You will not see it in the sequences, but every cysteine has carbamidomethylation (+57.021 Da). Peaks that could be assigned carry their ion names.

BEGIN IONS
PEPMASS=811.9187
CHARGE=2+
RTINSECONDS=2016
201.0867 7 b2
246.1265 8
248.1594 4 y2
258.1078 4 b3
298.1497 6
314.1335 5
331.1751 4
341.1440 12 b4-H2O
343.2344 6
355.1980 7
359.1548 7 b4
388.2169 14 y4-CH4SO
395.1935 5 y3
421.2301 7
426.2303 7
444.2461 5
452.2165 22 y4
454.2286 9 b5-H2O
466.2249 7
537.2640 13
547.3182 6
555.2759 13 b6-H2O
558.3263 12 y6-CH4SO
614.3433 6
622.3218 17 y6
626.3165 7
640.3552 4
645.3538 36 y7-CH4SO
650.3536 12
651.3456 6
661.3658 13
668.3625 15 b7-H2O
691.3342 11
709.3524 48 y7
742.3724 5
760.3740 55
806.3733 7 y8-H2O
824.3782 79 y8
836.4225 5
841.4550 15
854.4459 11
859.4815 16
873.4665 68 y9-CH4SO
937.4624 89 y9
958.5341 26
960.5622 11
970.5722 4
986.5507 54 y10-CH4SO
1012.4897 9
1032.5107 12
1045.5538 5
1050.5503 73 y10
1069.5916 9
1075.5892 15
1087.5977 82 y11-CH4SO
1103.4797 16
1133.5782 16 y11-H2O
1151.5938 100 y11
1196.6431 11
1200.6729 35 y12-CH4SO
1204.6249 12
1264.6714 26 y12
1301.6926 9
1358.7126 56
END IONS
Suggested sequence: AEGTLTLIDSGIGM(ox)TK
Confidence: 99%
Molecular formula: C68H119N17O26S | Calculated monoisotopic mass: 1621.8233 Da | Mass error: -0.3 ppm | Share of listed intensity explained: 66% | Cleavages seen: 12 of 15 | Neutral mass: 1621.823 Da | Order not shown by the fragments: A1-E2, G11-I12, T15-K16

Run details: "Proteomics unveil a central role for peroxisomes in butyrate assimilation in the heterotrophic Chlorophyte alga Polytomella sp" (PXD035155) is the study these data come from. Species sampled: Polytomella sp. SAG 198.80. Proteins were digested with trypsin. Analysis was carried out on Q Exactive HF.